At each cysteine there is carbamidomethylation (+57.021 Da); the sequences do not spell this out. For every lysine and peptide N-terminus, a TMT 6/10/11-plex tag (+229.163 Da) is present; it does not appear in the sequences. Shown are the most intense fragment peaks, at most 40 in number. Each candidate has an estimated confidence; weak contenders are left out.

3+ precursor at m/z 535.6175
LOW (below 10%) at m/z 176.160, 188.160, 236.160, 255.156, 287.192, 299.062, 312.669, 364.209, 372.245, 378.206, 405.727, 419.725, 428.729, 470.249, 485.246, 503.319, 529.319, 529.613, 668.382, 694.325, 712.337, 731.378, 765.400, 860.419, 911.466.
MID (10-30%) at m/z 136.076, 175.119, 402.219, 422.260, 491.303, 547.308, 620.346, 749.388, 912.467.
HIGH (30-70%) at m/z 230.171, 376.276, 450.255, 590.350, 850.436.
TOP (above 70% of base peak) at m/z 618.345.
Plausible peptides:
- GYPAHTEEDK	99%
PTMs: only the fixed ones | Molecular formula: C65[13C]8H111N15[15N]2O23 | Matched intensity: 77% | Bond coverage: 9 of 9 | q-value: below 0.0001
Annotated peaks:
136.076,immonium Y
230.171,intact tag
287.192,b1
376.276,y1
378.206,b5(2+)
419.725,b6-18(2+)
422.260,a2
428.729,b6(2+)
450.255,b2
485.246,y6-18(2+)
491.303,y2
529.613,precursor-18(3+)
547.308,b3
590.350,a4
618.345,b4
620.346,y3
731.378,y4-18
749.388,y4
850.436,y5

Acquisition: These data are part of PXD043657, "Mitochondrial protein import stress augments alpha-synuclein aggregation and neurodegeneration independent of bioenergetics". The biological source of the sample is Mus musculus. The sample: material: spinal cord, Triton X-100 insoluble fraction; extract: 0.5% Triton X-100 insoluble fraction. The protease here was trypsin. MS/MS acquired on Orbitrap Fusion Lumos.